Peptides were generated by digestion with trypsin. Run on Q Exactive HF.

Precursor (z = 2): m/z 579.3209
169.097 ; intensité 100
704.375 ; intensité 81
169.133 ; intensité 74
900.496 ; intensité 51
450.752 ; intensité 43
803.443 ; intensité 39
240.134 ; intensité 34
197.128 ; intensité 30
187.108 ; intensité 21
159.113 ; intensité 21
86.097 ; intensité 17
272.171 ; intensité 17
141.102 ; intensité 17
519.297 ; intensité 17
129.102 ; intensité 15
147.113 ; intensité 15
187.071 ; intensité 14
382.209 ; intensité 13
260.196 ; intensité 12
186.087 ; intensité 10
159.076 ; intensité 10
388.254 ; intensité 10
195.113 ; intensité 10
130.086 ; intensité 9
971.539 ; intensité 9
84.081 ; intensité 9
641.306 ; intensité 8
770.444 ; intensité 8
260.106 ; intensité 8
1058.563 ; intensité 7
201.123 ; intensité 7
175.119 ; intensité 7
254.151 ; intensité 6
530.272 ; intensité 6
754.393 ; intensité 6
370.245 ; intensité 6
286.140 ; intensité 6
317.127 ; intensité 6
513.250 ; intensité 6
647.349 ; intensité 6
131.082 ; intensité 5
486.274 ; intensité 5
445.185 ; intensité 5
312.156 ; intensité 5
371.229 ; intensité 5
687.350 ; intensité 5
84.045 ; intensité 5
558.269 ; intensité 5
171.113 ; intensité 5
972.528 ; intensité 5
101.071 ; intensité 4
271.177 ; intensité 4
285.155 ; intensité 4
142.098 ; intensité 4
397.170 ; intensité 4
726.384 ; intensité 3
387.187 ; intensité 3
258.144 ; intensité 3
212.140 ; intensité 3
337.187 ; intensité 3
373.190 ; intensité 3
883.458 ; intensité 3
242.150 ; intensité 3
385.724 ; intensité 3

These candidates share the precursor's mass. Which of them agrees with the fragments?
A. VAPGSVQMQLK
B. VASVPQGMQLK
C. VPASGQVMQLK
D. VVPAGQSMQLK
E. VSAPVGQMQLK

Option E.

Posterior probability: 99%
Fragment annotation:
| m/z | ion |
|---|---|
| 147.11 | y1 |
| 260.20 | y2 |
| 388.25 | y3 |
| 519.30 | y4 |
| 647.35 | y5 |
| 704.38 | y6 |
| 803.44 | y7 |
| 900.50 | y8 |
| 450.75 | y8++ |
| 971.54 | y9 |
| 486.27 | y9++ |
| 1058.56 | y10 |
| 187.11 | b2 |
| 258.14 | b3 |
| 129.10 | y1-H2O |
| 130.09 | y1-NH3 |
| 370.25 | y3-H2O |
| 371.23 | y3-NH3 |
| 687.35 | y6-NH3 |
| 169.10 | b2-H2O |
| 240.13 | b3-H2O |
| 337.19 | b4-H2O |
| 159.11 | a2 |
| 131.08 | SA-CO internal |
| 159.08 | SA internal |
| 169.13 | PV-CO internal |
| 186.09 | GQ internal |
| 197.13 | PV internal |
| 242.15 | QL internal |
| 254.15 | PVG internal |
| 260.11 | QM internal |
| 285.16 | VGQ internal |
| 317.13 | GQM internal |
| 373.19 | MQL internal |
| 382.21 | PVGQ internal |
| 445.19 | GQMQ internal |
| 513.25 | PVGQM internal |
| 641.31 | PVGQMQ internal |
| 84.05 | immonium Q-NH3 |
| 84.08 | immonium K-NH3 |
| 86.10 | immonium L/I |
| 101.07 | immonium Q |